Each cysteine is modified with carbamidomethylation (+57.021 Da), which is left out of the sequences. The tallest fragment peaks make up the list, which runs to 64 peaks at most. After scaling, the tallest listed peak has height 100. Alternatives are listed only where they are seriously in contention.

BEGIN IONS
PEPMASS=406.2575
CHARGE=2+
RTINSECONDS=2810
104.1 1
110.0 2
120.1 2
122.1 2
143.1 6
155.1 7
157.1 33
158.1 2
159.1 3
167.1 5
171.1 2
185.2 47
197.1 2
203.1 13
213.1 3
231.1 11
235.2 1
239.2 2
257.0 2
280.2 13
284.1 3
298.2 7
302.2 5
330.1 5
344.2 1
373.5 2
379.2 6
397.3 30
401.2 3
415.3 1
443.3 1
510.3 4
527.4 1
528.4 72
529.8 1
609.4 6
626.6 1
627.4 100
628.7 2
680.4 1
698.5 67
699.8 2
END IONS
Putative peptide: LAVMVLR[Label:13C(6)15N(4)] (0.99)
Mods: a heavy SILAC label on R7
Formula: C30[13C]6H68N6[15N]4O8S
Calculated monoisotopic mass: 810.5025 Da
Error: -2.5 ppm
Explained intensity: 71%
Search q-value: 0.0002
From protein: Beta-galactosidase (lacZ, P00722)
Precursor neutral mass: 810.500 Da
Order taken from the database: M4-V5, L6-R7
Explained peaks:
y5: 627.4
y4: 528.4
y6: 698.5
y1 or b2: 185.2
a2: 157.1
y2-H2O: 280.2
y2: 298.2
b3: 284.1
imm M: 104.1

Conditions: Sample origin: Homo sapiens. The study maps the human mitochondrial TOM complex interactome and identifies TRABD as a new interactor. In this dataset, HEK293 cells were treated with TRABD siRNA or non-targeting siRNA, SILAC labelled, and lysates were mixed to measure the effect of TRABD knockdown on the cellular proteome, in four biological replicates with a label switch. Sample conditions: strain: HEK293 Flp-In T-REx; material: whole cell lysate; medium: SILAC DMEM high glucose with 10% dialyzed FBS; time: 72 h after siRNA transfection; silac mix: TRABD siRNA versus non-targeting siRNA. Proteolysis was carried out with trypsin. The mass spectrometer used was Orbitrap Ascend, with HCD as the fragmentation method. Low-resolution MS/MS; allow 0.5 m/z on fragment masses.